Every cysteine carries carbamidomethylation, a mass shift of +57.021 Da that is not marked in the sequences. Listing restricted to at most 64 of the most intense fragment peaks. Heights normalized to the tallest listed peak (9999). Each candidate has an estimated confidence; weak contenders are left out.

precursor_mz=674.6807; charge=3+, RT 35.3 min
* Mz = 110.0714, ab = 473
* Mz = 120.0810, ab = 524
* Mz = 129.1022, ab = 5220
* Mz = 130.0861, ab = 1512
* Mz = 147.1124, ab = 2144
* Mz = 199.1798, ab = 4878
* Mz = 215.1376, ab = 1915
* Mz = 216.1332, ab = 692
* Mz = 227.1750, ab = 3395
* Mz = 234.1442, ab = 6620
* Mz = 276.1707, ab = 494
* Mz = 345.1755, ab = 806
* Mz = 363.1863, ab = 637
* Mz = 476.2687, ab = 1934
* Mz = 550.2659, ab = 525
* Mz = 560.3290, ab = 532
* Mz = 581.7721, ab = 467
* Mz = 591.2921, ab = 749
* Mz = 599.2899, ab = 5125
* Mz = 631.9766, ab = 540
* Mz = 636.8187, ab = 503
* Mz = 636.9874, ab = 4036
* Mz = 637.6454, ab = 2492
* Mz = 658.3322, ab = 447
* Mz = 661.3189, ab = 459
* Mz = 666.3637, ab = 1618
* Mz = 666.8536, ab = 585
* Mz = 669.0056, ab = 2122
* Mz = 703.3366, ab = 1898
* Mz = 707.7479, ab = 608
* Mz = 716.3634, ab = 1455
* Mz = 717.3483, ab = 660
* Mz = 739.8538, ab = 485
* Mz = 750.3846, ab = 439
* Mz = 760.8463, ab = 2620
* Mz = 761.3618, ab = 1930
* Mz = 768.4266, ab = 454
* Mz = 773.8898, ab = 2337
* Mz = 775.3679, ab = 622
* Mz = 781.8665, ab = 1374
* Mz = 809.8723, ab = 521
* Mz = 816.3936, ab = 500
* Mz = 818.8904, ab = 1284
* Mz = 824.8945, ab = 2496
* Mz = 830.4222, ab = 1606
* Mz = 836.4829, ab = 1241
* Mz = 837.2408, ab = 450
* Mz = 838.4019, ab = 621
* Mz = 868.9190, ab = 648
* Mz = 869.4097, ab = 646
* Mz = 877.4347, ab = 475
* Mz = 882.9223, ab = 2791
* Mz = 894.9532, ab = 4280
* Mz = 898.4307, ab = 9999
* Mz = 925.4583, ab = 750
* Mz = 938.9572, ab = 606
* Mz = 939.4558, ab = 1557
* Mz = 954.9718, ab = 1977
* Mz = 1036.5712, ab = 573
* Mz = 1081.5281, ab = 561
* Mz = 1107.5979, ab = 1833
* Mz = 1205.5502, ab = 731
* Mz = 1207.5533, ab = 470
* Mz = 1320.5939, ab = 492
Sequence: ILFKDKDRNWDDIESK
Confidence: 99%
Modifications: none
Formula: C90H140N24O29
Calculated monoisotopic mass: 2021.0218 Da
Intensity explained: 69%
Order not fixed by the main ion series: K6-D7, R8-D11
Fragment annotation: 147.1124 y1; 234.1442 y2; 363.1863 y3; 476.2687 y4; 591.2921 y5; 581.7721 y9++; 703.3366 y11++; 760.8463 y12++; 824.8945 y13++; 550.2659 y13+++; 898.4307 y14++; 599.2899 y14+++; 954.9718 y15++; 636.9874 y15+++; 227.1750 b2; 716.3634 b11++; 773.8898 b12++; 830.4222 b13++; 894.9532 b14++; 129.1022 y1-H2O; 130.0861 y1-NH3; 216.1332 y2-H2O; 345.1755 y3-H2O; 816.3936 y13-NH3++; 199.1798 a2; 669.0056 precursor-NH3+++; 276.1707 internal FK; 120.0810 imm. F

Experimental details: The sample is from Homo sapiens. The proteins were cleaved with trypsin. Ions fragmented via HCD.